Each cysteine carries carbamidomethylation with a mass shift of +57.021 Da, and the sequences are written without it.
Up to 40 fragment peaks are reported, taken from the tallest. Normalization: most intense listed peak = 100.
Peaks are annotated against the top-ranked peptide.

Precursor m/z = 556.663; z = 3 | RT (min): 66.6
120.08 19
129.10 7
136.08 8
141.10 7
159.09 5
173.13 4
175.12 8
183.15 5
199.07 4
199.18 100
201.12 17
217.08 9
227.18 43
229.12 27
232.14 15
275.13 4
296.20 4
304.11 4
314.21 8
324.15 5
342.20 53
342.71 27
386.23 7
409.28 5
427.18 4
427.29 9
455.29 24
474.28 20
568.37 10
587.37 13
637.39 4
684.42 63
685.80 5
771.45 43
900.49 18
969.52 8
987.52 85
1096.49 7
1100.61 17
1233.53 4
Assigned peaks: 173.13 = IS-CO internal | 175.12 = y1 | 199.07 = SE-H2O internal | 199.18 = a2 | 201.12 = IS internal | 217.08 = SE internal | 227.18 = b2 | 229.12 = LD internal | 232.14 = y2 | 296.20 = LIS-H2O internal | 304.11 = SES internal | 314.21 = LIS internal | 342.20 = ILD internal | 342.71 = y5²⁺ | 386.23 = y6²⁺ | 427.29 = a4 | 455.29 = b4 | 474.28 = y3 | 568.37 = b5 | 587.37 = y4 | 684.42 = y5 | 771.45 = y6 | 900.49 = y7 | 987.52 = y8 | 1100.61 = y9
Ranked matches:
- IILDLISESPIK[GG]GR [near certain, 99%]
Modifications: a diglycine remnant of ubiquitin on K12
Elemental formula: C74H130N20O23
Calculated mass: 1666.9618 Da
Bonds covered: 11 of 13

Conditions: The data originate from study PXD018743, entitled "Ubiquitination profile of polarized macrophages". Species: Mus musculus. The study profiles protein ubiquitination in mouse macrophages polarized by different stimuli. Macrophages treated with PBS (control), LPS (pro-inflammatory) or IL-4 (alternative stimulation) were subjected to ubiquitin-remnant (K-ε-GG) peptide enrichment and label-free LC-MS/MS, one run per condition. Experimental condition: material: macrophages; treatment: interleukin-4; extract: K-ε-GG ubiquitin remnant peptide enrichment. Cleaved with trypsin. The instrument in this experiment was Q Exactive; ions were fragmented by HCD.